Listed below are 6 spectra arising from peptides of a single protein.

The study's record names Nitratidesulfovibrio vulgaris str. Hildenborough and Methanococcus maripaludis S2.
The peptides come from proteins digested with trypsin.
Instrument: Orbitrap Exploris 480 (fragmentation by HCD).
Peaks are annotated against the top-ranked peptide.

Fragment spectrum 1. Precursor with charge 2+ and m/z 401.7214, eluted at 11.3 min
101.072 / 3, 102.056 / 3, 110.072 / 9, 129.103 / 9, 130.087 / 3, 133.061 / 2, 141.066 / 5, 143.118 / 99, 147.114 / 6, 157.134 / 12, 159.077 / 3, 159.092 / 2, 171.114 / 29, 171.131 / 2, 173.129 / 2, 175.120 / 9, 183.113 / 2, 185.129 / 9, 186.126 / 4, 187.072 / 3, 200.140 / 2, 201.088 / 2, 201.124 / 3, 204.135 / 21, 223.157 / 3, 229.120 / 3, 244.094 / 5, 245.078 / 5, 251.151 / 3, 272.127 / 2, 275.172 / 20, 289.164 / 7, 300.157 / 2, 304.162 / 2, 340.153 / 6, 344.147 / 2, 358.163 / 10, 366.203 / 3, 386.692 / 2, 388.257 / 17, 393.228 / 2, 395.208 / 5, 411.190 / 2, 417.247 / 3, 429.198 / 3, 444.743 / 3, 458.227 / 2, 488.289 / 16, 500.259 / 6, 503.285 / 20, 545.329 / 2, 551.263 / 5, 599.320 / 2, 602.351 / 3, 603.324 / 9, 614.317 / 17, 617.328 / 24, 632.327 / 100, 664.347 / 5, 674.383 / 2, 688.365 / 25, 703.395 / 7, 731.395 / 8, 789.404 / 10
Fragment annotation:
  147.114 y(1) +K
  204.135 y(2) +G
  275.172 y(3) +A
  388.257 y(4) +L
  503.285 y(5) +D
  632.327 y(6) +E
  731.395 y(7) +V
  366.203 y(7)++
  171.114 b(2) +AV
  300.157 b(3) +E
  129.103 y(1)-H2O
  130.087 y(1)-NH3
  186.126 y(2)-H2O
  614.317 y(6)-H2O
  143.118 a(2)
  157.134 int(LA-CO)
  185.129 int(LA)
  201.124 int(VE-CO)
  229.120 int(VE)
  245.078 int(ED)
  340.153 int(EDL-H2O)
  344.147 int(VED)
  358.163 int(EDL)
  429.198 int(EDLA)
  102.056 Imm-E
Match: AVEDLAGK 0.99

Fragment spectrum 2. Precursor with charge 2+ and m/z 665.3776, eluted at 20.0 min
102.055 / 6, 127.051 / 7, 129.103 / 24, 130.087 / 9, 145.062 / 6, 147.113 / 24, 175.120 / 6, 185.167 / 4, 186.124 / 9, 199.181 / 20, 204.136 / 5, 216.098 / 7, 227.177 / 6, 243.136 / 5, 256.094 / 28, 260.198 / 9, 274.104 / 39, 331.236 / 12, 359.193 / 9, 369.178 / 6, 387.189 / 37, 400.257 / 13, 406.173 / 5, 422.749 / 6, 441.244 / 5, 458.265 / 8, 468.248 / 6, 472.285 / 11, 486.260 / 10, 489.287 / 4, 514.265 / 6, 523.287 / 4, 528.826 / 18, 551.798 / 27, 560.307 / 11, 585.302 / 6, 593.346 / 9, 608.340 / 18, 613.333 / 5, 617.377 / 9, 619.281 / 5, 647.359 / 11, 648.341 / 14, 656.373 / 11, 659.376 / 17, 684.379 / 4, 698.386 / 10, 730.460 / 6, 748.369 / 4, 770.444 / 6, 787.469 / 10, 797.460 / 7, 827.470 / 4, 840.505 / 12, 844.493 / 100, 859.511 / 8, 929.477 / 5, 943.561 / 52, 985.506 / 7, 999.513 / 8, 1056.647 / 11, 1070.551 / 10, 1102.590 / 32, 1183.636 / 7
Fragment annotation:
  147.113 y(1) +K
  260.198 y(2) +L
  331.236 y(3) +A
  560.307 y(5) +ND
  659.376 y(6) +V
  787.469 y(7) +K
  844.493 y(8) +G
  422.749 y(8)++
  943.561 y(9) +V
  472.285 y(9)++
  1056.647 y(10) +L
  528.826 y(10)++
  593.346 y(11)++ +E
  145.062 b(2) +GS
  274.104 b(3) +E
  387.189 b(4) +L
  486.260 b(5) +V
  770.444 b(8) +GKV
  999.513 b(10) +ND
  1070.551 b(11) +A
  1183.636 b(12) +L
  129.103 y(1)-H2O
  130.087 y(1)-NH3
  827.470 y(8)-NH3
  127.051 b(2)-H2O
  256.094 b(3)-H2O
  369.178 b(4)-H2O
  468.248 b(5)-H2O
  359.193 a(4)
  458.265 a(5)
  656.373 precursor-H2O++
  186.124 int(GK)
  243.136 int(EL)
  102.055 Imm-E
Match: GSELVGKVNDALK 0.99

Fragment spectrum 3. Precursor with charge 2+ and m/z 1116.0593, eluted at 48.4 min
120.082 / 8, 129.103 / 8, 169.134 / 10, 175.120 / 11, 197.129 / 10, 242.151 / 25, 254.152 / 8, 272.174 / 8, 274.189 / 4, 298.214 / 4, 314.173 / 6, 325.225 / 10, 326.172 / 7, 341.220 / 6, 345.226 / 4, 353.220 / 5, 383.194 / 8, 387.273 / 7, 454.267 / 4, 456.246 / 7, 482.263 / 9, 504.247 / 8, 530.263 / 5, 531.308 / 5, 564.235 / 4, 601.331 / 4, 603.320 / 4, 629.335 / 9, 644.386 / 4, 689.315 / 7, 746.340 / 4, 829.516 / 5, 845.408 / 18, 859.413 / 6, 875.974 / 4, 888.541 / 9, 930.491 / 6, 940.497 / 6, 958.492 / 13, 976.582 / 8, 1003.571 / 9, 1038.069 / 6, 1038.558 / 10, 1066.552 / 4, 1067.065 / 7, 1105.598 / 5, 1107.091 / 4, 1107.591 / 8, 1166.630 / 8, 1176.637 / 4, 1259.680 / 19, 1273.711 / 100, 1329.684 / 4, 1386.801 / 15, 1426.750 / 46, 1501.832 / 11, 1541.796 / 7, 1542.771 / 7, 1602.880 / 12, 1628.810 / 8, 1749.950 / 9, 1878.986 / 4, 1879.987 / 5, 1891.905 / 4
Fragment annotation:
  175.120 y(1) +R
  274.189 y(2) +V
  387.273 y(3) +L
  888.541 y(8)
  1003.571 y(9) +D
  1166.630 y(10) +Y
  1329.684 y(11) +Y
  1426.750 y(12) +P
  1541.796 y(13) +D
  1628.810 y(14) +S
  242.151 b(3) +AAV
  341.220 b(4) +V
  456.246 b(5) +D
  603.320 b(6) +F
  314.173 int(VVD)
  120.082 Imm-F
Match: AAVVDFSDPYYDSGLMILVR 0.99
Probable co-eluting peptide: VGPVEFTDIPAEFGKLWAVR [z=2] - b(3) 254.152, y(3) 345.226, b(4) 353.220, b(5) 482.263, y(4) 531.308, b(6) 629.335, b(8) 845.408, b(9) 958.492, y(8) 976.582, y(11) 1273.711, y(12) 1386.801, y(13) 1501.832, y(14) 1602.880, y(15) 1749.950, y(16) 1878.986

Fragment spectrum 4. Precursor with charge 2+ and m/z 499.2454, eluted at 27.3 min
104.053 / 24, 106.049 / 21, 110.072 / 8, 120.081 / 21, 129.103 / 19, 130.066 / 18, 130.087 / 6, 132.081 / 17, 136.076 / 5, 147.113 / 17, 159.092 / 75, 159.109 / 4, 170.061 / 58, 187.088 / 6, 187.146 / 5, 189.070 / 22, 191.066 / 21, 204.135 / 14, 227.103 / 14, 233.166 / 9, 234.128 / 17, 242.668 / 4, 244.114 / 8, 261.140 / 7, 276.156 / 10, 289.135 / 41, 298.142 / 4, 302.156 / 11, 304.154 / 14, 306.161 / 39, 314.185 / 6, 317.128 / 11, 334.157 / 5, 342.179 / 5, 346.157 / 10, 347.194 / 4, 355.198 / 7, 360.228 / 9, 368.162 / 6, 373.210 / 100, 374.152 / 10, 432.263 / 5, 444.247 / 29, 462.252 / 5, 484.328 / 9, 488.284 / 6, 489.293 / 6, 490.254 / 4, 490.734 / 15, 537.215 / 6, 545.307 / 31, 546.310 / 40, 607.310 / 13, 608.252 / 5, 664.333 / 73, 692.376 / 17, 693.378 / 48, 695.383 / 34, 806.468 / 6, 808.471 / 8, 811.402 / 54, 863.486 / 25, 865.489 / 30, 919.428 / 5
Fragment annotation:
  147.113 y(1) +K
  276.156 y(2) +E
  373.210 y(3) +P
  444.247 y(4) +A
  607.310 y(5) +Y
  664.333 y(6) +G
  811.402 y(7) +F
  334.157 b(2) +WF
  129.103 y(1)-H2O
  130.087 y(1)-NH3
  355.198 y(3)-H2O
  306.161 a(2)
  490.734 precursor-NH3++
  227.103 int(PE)
  298.142 int(APE)
  368.162 int(FGY)
  120.081 Imm-F
  136.076 Imm-Y
  159.092 Imm-W
Match: WFGYAPEK 0.99

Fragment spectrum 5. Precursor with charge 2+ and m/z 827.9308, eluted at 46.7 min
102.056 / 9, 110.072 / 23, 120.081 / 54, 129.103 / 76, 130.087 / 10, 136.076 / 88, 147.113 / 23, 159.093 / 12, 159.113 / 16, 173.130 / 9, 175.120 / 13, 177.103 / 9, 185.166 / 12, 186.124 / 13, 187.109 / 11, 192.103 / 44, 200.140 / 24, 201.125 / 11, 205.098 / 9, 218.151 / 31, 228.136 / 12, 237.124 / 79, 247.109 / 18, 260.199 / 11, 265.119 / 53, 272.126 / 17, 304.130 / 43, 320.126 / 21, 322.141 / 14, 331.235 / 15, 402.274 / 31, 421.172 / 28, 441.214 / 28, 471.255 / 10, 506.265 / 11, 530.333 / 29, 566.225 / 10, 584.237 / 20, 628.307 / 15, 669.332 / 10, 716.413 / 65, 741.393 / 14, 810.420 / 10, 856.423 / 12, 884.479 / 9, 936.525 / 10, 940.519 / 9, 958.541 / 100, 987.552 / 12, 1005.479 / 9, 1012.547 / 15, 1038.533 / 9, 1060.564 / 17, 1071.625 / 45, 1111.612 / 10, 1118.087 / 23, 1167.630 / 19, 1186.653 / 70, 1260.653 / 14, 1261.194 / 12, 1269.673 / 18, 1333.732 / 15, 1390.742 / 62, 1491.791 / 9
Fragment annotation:
  147.113 y(1) +K
  218.151 y(2) +A
  331.235 y(3) +I
  402.274 y(4) +A
  530.333 y(5) +Q
  716.413 y(6) +W
  958.541 y(8) +EL
  1071.625 y(9) +I
  1186.653 y(10) +D
  1333.732 y(11) +F
  1390.742 y(12) +G
  1491.791 y(13) +T
  265.119 b(2) +YT
  322.141 b(3) +G
  584.237 b(5) +FD
  129.103 y(1)-H2O
  130.087 y(1)-NH3
  200.140 y(2)-H2O
  201.125 y(2)-NH3
  247.109 b(2)-H2O
  304.130 b(3)-H2O
  566.225 b(5)-H2O
  237.124 a(2)
  177.103 int(GF-CO)
  205.098 int(GF)
  320.126 int(GFD)
  421.172 int(TGFD)
  102.056 Imm-E
  120.081 Imm-F
  136.076 Imm-Y
  159.093 Imm-W
Match: YTGFDIELWQAIAK 0.99

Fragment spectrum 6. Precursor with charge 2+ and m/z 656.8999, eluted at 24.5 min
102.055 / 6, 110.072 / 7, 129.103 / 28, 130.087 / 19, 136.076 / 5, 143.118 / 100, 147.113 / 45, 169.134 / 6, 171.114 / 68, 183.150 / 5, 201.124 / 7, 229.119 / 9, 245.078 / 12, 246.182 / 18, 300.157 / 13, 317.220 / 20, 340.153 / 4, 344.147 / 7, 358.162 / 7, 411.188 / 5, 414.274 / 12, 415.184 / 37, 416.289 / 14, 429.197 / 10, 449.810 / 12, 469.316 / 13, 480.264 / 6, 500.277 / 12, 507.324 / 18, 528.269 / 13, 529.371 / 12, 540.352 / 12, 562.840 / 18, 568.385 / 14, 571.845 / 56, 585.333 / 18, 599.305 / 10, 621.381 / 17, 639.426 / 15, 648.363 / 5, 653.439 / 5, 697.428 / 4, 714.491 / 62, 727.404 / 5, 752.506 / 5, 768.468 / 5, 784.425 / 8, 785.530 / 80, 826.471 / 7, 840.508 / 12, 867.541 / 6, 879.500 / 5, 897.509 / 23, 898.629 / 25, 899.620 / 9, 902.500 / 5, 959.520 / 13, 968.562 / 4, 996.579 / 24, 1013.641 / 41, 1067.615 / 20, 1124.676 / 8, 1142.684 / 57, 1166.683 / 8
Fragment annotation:
  147.113 y(1) +K
  246.182 y(2) +V
  317.220 y(3) +A
  416.289 y(4) +V
  529.371 y(5) +I
  714.491 y(7) +GK
  785.530 y(8) +A
  449.810 y(9)++ +L
  1013.641 y(10) +D
  507.324 y(10)++
  1142.684 y(11) +E
  571.845 y(11)++
  621.381 y(12)++ +V
  171.114 b(2) +AV
  300.157 b(3) +E
  415.184 b(4) +D
  528.269 b(5) +L
  599.305 b(6) +A
  784.425 b(8) +GK
  897.509 b(9) +I
  996.579 b(10) +V
  1067.615 b(11) +A
  1166.683 b(12) +V
  129.103 y(1)-H2O
  130.087 y(1)-NH3
  1124.676 y(11)-H2O
  562.840 y(11)-H2O++
  879.500 b(9)-H2O
  143.118 a(2)
  500.277 a(5)
  201.124 int(VE-CO)
  229.119 int(VE)
  245.078 int(ED)
  340.153 int(EDL-H2O)
  344.147 int(VED)
  358.162 int(EDL)
  429.197 int(EDLA)
  102.055 Imm-E
Match: AVEDLAGKIVAVK 0.99

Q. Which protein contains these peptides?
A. Glutamine ABC transporter, periplasmic glutamine-binding protein (glnH, Q72FV6, Nitratidesulfovibrio vulgaris).

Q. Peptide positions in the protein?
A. YTGFDIELWQAIAK (46-59), AAVVDFSDPYYDSGLMILVR (98-117), AVEDLAGK (125-132), AVEDLAGKIVAVK (125-137), GSELVGKVNDALK (214-226), WFGYAPEK (241-248).

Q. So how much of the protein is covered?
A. Coverage by residue: 68 of 249 (27%).